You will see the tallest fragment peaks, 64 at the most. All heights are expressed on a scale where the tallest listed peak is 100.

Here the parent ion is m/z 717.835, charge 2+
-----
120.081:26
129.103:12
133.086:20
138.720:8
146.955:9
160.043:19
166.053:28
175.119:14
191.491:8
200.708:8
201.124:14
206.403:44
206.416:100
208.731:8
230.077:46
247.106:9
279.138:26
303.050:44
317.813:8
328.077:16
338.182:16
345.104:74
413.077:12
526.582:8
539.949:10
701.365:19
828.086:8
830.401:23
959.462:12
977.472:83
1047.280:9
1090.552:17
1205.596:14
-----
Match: DNDIFESLYYR
Match confidence: 99%
Other contenders: nothing close
PTMs: none
Matched intensity: 47%
Bonds covered: 7 of 10
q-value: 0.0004
Protein match: CCN family member 2 (CCN2, P29279)
Cleavage: one end was not made by the enzyme
Order taken from the database: D1-N2, S7-Y9
Fragment annotation:
mz,ion
977.472,y7
345.104,b3
230.077,b2
120.081,imm. F
830.401,y6
701.365,y5
1090.552,y8
338.182,y2
328.077,b3-NH3
201.124,internal-SL
175.119,y1
959.462,y7-H2O

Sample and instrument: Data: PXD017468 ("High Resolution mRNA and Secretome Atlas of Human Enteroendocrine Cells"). Taxon: Homo sapiens. Conditioned medium collected 24 h after 10 µM forskolin stimulation; 10 kDa filtrate peptides desalted by C18 and SCX STAGE tips; nano-LC on Poroshell C18 (95 min gradient), Orbitrap HF-X, data-dependent top-15 HCD. Recorded for this sample: material: organoid conditioned medium; treatment: forskolin; dose: 10 µM; time: 24 h secretion after 5 days differentiation; extract: 10 kDa filtrate, endogenous peptides. The digesting enzyme was trypsin. Acquired with HCD fragmentation.